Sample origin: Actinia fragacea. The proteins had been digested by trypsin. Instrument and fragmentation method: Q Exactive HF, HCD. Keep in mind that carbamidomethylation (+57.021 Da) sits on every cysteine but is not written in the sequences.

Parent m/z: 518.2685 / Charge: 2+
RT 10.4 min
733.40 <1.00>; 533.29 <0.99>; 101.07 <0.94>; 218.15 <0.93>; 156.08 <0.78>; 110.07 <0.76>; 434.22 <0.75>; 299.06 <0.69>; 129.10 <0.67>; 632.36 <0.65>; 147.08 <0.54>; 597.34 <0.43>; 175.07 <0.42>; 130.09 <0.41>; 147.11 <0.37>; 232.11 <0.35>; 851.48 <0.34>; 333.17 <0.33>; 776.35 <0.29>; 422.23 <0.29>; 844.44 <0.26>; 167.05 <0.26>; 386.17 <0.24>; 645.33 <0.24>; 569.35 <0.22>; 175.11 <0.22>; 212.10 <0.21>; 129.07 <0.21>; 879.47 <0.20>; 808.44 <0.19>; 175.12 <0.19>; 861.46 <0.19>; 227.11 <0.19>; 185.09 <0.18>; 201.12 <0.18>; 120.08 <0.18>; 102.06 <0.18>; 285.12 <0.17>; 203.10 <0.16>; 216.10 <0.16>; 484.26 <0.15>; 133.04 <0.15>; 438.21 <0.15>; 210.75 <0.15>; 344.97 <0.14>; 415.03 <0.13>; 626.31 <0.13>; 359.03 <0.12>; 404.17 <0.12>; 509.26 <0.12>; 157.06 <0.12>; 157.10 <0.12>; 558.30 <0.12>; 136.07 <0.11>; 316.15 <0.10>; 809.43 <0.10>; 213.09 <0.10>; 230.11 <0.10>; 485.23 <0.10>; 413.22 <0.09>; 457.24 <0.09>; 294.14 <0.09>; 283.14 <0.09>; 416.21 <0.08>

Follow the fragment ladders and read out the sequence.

Neutral mass 1034.522 Da (precursor m/z 518.2685, 2+).

From a start of water plus a proton (19.018), the y ions read from the C-terminal end:
y1 147.11: +128.09 = K
y2 218.15: +71.04 = A
y3 333.17: +115.02 = D
y4 434.22: +101.05 = T
y5 533.29: +99.07 = V
y6 632.36: +99.07 = V
y7 733.40: +101.04 = T
y8 861.46: +128.06 = Q
What is left from the last y ion to MH+: 174.07 = perhaps S + S

b series, read from the N-terminus, beginning at a proton (1.007):
b2 175.07: +174.06 = perhaps S + S
b4 404.17: +229.10 = maybe Q + T; order not shown

That gives [174.06 Da]QTVVTDAK; these steps do not settle the rest.

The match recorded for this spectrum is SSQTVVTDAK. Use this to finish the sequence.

SS weighs 174.064, for the gap of 174.06.
Whole peptide: calculated 1034.524 Da, measured 1034.522.

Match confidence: 99%
Peak assignments: 101.07: immonium Q | 129.10: y1-H2O | 130.09: y1-NH3 | 147.08: a2 | 147.11: y1 | 157.06: b2-H2O | 175.07: b2 | 201.12: y2-NH3 | 212.10: internal-QT-H2O | 216.10: internal-SQ | 218.15: y2 | 230.11: internal-QT | 285.12: b3-H2O | 316.15: y3-NH3 | 333.17: y3 | 386.17: b4-H2O | 404.17: b4 | 416.21: y4-H2O | 422.23: y8-H2O++ | 434.22: y4 | 485.23: b5-H2O | 509.26: prec-H2O++ | 533.29: y5 | 632.36: y6 | 733.40: y7 | 844.44: y8-NH3 | 861.46: y8